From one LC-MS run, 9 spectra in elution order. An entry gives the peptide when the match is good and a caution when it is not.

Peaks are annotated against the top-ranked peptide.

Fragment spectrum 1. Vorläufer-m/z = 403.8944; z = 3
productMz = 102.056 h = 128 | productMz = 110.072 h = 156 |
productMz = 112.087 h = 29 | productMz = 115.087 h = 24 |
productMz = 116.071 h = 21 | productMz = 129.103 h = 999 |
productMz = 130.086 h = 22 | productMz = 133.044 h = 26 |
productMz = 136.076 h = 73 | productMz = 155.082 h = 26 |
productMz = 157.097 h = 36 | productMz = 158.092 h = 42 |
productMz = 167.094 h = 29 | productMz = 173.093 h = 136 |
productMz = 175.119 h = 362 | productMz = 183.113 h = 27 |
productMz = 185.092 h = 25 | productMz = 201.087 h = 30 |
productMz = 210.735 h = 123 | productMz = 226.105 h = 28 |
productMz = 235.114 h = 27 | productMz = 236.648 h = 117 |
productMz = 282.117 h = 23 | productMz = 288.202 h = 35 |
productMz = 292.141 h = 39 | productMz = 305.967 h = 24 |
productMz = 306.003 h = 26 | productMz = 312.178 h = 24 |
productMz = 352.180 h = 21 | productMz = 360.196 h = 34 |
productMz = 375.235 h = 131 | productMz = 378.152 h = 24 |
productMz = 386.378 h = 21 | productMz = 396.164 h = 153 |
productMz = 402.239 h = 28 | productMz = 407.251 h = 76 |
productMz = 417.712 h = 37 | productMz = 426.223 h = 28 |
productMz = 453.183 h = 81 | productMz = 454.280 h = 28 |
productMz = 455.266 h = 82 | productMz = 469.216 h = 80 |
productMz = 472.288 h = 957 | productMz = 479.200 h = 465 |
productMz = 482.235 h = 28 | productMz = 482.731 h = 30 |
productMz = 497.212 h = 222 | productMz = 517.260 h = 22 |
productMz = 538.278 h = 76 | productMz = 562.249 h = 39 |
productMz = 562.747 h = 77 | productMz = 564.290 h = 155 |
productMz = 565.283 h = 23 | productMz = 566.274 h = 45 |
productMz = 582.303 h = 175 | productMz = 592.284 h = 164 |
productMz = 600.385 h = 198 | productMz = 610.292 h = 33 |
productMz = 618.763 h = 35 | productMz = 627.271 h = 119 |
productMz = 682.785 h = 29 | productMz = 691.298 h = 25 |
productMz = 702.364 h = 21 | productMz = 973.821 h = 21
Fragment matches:
110.072  H immonium
112.087  R-NH3 immonium
157.097  internal PS-CO
158.092  y1-NH3
167.094  a1
175.119  y1
185.092  internal PS
236.648  y4²⁺
282.117  b2
288.202  y2
375.235  y3
378.152  b3-H2O
396.164  b3
454.280  y4-H2O
455.266  y4-NH3
469.216  a4
472.288  y4
479.200  b4-H2O
497.212  b4
582.303  a5
592.284  b5-H2O
600.385  y5
610.292  b5
First choice: [Carbamidomethyl]-HSNTIKPSIR
Confidence in the match: 0.70

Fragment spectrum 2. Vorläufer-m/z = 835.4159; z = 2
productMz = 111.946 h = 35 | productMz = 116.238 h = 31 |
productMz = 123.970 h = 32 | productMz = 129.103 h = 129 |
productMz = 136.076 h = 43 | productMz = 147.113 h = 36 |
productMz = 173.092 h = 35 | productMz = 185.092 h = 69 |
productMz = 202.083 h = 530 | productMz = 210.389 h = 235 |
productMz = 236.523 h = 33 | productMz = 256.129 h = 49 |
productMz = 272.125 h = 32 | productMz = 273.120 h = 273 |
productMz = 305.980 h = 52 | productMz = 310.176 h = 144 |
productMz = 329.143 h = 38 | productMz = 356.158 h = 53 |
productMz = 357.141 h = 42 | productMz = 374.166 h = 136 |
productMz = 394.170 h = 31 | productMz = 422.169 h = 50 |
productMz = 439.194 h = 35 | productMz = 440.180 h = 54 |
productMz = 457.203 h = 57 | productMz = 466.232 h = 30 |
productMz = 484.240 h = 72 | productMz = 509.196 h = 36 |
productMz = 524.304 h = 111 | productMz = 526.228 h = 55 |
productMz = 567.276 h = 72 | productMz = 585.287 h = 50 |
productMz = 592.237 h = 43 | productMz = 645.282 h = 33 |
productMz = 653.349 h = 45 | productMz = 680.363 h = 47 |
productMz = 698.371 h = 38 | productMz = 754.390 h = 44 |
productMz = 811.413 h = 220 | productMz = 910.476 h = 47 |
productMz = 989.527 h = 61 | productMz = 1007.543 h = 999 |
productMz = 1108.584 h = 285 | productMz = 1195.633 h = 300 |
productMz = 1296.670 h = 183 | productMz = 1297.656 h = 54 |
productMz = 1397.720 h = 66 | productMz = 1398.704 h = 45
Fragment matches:
129.103  y1-H2O
136.076  Y immonium
147.113  y1
173.092  internal AT
202.083  b2
273.120  b3
310.176  y2
356.158  b4-H2O
357.141  b4-NH3
374.166  b4
457.203  b5-H2O
484.240  internal PVGTE
524.304  y4
585.287  internal PVGTET
645.282  b7-H2O
653.349  y5
754.390  y6
811.413  y7
910.476  y8
989.527  y9-H2O
1007.543  y9
1108.584  y10
1195.633  y11
1296.670  y12
1397.720  y13
First choice: SNATTSTPVGTETIYK
Confidence in the match: 0.99
Monoisotopic mass: 1668.8206 Da; Precursor mass error: -2.0 ppm

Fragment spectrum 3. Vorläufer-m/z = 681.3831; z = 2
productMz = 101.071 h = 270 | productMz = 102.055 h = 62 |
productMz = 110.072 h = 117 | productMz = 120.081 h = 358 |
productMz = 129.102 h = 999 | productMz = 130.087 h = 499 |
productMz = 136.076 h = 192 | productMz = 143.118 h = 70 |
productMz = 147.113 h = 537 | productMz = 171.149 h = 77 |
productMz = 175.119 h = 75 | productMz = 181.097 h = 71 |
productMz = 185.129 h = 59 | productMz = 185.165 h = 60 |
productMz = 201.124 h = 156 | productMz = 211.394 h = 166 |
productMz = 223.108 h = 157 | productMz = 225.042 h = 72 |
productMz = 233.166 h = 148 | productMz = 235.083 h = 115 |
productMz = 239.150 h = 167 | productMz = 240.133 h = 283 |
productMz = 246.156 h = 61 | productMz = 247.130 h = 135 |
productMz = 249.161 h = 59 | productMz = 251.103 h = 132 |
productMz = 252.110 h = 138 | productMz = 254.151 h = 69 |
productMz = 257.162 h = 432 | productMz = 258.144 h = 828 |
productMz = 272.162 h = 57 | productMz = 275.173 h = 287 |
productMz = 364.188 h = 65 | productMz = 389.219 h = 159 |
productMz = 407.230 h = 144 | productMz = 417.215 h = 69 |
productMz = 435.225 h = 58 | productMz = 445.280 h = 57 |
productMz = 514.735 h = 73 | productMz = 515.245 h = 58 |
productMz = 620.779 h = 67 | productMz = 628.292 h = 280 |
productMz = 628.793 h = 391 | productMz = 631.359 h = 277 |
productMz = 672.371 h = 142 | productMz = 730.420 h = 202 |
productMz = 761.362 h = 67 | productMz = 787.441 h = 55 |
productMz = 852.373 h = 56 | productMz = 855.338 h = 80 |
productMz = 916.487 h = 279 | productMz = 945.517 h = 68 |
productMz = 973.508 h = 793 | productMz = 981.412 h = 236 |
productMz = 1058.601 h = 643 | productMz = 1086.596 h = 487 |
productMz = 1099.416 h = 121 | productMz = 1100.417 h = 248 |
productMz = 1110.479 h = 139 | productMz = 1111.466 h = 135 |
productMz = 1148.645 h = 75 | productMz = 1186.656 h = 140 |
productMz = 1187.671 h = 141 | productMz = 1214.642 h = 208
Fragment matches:
101.071  Q immonium
102.055  E immonium
120.081  F immonium
129.102  y1-H2O
130.087  y1-NH3
147.113  y1
171.149  a2
257.162  y2-H2O
258.144  y2-NH3
275.173  y2
445.280  y4
631.359  b5
672.371  parent-NH3²⁺
730.420  b6
787.441  b7
916.487  b8
945.517  a9
973.508  b9
1058.601  a10
1086.596  b10
1186.656  a11
1214.642  b11
First choice: VVRFEVGEGIQK via the M+1 peak
Confidence in the match: 0.99
Monoisotopic mass: 1359.7510 Da

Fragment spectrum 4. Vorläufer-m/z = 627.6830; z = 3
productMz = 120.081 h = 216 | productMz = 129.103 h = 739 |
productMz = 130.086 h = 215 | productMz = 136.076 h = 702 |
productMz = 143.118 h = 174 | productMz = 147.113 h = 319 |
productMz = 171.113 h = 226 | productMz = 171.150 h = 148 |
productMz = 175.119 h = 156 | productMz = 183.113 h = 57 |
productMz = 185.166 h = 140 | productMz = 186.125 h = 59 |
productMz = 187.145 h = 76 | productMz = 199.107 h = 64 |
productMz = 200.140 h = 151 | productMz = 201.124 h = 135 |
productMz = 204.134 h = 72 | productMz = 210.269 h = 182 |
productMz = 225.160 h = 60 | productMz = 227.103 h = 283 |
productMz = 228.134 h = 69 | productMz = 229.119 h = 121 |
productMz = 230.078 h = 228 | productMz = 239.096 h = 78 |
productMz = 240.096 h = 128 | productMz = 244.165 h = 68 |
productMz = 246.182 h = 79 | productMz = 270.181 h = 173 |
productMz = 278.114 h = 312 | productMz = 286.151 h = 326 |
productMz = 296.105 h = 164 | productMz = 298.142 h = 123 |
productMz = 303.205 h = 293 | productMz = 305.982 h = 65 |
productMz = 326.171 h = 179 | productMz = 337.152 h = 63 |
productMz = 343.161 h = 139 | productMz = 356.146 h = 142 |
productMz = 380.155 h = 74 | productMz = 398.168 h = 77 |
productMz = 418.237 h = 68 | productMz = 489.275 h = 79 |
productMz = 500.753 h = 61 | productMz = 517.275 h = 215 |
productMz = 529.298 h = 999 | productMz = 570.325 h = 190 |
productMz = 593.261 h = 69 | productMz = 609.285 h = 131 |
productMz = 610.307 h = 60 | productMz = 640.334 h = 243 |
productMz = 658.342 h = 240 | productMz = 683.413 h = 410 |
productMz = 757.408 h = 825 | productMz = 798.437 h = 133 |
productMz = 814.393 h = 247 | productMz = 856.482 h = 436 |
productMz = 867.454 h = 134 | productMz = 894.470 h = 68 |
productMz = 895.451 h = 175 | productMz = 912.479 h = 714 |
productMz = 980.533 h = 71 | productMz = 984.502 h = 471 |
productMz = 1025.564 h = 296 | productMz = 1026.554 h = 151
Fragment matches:
129.103  y1-H2O
130.086  y1-NH3
147.113  y1
183.113  b2-NH3
186.125  y2-H2O
199.107  internal EP-CO
200.140  b2
201.124  internal IN[Deamidated]-CO
204.134  y2
227.103  internal EP
228.134  internal NI
229.119  internal IN[Deamidated]
230.078  internal N[Deamidated]N
303.205  y3
326.171  internal VEP
343.161  internal IN[Deamidated]N
356.146  internal EPE
529.298  y5
570.325  b5
640.334  y6-H2O
658.342  y6
683.413  b6
757.408  y7
798.437  b7
856.482  y8
894.470  b8-H2O
895.451  b8-NH3
912.479  b8
1025.564  b9
First choice: KAQELIN[Deamidated]NIVVEPEVGK
Confidence in the match: 0.95
Monoisotopic mass: 1880.0255 Da; Precursor mass error: +0.9 ppm

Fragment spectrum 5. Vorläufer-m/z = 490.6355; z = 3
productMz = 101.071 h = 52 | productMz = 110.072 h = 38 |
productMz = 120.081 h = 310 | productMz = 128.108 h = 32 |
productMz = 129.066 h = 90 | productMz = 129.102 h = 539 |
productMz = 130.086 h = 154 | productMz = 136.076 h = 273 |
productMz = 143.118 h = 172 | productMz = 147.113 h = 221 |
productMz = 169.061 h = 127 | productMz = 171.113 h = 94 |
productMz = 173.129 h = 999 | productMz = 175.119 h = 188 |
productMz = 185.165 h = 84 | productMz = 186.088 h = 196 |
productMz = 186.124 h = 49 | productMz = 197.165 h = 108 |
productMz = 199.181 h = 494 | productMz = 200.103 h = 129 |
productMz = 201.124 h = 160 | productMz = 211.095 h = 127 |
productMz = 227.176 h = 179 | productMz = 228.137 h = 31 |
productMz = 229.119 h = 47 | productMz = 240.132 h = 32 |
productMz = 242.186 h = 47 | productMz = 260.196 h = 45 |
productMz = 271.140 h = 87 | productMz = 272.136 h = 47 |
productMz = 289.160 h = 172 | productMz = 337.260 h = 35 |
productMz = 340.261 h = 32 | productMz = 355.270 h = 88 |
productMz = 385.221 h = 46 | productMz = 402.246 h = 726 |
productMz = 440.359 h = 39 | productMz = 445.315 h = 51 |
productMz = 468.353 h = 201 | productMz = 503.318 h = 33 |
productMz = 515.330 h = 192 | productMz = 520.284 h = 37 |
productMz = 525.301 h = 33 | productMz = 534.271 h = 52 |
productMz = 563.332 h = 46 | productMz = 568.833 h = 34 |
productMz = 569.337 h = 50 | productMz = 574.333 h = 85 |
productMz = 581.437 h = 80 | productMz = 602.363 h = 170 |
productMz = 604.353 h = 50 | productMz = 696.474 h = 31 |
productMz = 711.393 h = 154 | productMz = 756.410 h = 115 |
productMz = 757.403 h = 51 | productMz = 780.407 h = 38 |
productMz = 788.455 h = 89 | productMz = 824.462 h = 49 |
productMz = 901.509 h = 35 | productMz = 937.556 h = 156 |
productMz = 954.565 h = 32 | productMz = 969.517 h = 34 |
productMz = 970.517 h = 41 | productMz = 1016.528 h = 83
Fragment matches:
175.119  y1
242.186  b2
272.136  y2-NH3
289.160  y2
337.260  b3-H2O
340.261  internal LII
355.270  b3
385.221  y3-NH3
402.246  y3
440.359  a4
468.353  b4
515.330  y4
581.437  b5
602.363  y5
696.474  b6
756.410  y7-NH3
954.565  b9
First choice: KLIIIDGNSIINR via the M+1 peak
Confidence in the match: 0.99
Monoisotopic mass: 1467.8773 Da

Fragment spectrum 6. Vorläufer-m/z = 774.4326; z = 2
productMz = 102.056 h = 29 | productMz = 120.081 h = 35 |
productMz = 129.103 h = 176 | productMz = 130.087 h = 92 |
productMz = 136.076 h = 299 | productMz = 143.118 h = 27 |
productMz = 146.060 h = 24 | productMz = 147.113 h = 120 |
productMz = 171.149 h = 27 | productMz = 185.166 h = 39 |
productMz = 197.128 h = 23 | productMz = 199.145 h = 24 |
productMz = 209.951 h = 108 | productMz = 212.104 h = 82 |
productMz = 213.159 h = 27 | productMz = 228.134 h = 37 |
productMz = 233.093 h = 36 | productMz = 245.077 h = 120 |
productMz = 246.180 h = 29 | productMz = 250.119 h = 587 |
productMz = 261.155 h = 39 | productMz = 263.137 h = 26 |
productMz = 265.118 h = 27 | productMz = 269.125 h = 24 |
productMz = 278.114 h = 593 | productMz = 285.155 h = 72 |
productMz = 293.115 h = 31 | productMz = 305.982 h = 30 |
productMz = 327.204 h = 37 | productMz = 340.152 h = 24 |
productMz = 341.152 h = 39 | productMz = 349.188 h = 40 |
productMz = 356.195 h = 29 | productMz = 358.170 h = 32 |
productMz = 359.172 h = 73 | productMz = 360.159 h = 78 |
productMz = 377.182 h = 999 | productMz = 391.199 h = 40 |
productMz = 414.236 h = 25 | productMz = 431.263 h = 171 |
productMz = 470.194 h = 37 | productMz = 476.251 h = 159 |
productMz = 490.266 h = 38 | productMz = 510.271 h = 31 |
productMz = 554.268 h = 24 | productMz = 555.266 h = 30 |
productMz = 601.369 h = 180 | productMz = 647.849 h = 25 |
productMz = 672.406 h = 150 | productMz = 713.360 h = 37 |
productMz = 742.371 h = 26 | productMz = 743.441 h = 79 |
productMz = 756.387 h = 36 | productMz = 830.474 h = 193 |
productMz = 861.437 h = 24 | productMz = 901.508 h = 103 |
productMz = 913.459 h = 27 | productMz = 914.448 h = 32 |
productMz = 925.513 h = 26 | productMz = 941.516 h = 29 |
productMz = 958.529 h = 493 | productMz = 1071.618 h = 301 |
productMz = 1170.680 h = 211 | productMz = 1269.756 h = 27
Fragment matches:
129.103  y1-H2O
130.087  y1-NH3
136.076  Y immonium
147.113  y1
171.149  internal VV-CO
185.166  internal VL-CO
199.145  internal VV
213.159  internal VL
228.134  internal IN
246.180  y2
250.119  a2
263.137  internal YV
278.114  b2
285.155  internal GIN
349.188  a3
356.195  internal AGIN
359.172  b3-H2O
360.159  b3-NH3
377.182  b3
414.236  y4-NH3
431.263  y4
476.251  b4
601.369  y6
672.406  y7
743.441  y8
830.474  y9
901.508  y10
941.516  y11-NH3
958.529  y11
1071.618  y12
1170.680  y13
1269.756  y14
First choice: NYVVLGASAAGINAVK via the M+1 peak
Confidence in the match: 0.99
Monoisotopic mass: 1545.8515 Da

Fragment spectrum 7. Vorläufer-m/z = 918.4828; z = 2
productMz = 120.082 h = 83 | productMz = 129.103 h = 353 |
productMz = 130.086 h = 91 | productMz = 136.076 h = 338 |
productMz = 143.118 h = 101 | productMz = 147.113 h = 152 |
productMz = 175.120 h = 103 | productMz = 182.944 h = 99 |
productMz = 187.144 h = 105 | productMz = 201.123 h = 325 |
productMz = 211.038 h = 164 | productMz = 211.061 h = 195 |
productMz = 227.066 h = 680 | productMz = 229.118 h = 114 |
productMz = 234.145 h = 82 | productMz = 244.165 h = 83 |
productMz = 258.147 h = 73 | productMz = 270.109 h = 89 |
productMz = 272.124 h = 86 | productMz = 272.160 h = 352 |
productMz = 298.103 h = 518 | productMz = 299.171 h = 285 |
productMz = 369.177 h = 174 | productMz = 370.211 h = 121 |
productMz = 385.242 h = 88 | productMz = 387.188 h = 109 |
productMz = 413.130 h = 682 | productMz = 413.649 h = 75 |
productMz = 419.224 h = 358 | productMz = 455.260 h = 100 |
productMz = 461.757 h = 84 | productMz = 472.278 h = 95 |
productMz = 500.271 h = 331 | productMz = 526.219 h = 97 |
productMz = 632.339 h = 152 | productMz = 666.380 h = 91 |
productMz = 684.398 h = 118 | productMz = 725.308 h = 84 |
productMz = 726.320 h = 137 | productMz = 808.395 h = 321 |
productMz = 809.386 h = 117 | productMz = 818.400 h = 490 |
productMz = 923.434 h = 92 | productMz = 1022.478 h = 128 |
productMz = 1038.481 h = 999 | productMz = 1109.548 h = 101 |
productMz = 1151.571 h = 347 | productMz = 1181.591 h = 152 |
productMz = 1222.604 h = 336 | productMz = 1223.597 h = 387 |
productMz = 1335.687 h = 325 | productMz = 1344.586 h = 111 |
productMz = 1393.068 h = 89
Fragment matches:
129.103  y1-H2O
130.086  y1-NH3
136.076  Y immonium
147.113  y1
201.123  a2
229.118  b2
258.147  internal VTG
272.160  internal TGI
369.177  b4-H2O
385.242  internal TGII
387.188  b4
419.224  y4
472.278  a5
500.271  b5
632.339  y6
666.380  b7-H2O
684.398  b7
818.400  y8
1038.481  y10
1151.571  y11
1222.604  y12
1223.597  y12 13C
1335.687  y13
First choice: EVTGIIAIGYGENVSNAK via the M+1 peak
Confidence in the match: 0.99
Monoisotopic mass: 1833.9472 Da

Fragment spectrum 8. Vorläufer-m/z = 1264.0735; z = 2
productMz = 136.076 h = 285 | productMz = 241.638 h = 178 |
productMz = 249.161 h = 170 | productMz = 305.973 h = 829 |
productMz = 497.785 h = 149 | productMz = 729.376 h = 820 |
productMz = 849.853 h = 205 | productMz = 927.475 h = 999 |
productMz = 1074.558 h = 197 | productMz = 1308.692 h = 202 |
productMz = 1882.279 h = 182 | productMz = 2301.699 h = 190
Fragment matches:
136.076  Y immonium
249.161  a2
729.376  y6
927.475  y8
1074.558  y9
First choice: YIGEYEGNEYYAFPTPEELNK via the M+1 peak
Confidence in the match: 0.60

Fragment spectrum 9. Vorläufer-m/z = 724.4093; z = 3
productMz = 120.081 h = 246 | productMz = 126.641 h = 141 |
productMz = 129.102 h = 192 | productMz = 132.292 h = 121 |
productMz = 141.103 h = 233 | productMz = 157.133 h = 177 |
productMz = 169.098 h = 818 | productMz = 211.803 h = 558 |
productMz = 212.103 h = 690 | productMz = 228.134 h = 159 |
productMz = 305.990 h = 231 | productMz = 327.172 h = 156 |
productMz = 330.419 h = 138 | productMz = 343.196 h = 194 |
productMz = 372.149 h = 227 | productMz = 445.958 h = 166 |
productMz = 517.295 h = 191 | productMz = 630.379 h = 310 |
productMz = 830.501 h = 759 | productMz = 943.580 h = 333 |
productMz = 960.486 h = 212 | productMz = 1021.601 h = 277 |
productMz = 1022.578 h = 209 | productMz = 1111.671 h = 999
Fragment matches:
120.081  F immonium
129.102  y1-H2O
141.103  internal PA-CO
169.098  internal PA
212.103  b3-H2O
228.134  internal VQ
343.196  b4
372.149  internal QQD
517.295  y4
630.379  y5
830.501  y7
943.580  y8
960.486  b9
1111.671  y10
First choice: ASAIFVQQDVPAISIIQELK via the M+1 peak
Confidence in the match: 0.90
Monoisotopic mass: 2169.2045 Da

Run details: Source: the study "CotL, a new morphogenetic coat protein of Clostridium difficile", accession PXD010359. The sample comes from Clostridioides difficile 630. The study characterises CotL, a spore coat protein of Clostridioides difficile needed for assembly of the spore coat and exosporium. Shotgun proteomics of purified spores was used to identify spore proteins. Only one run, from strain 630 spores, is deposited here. Experimental condition: strain: 630; material: spores; extract: total spore proteins, urea 8 M. The protein sample was treated with trypsin for digestion. Instrument = Q Exactive HF; fragmentation = HCD.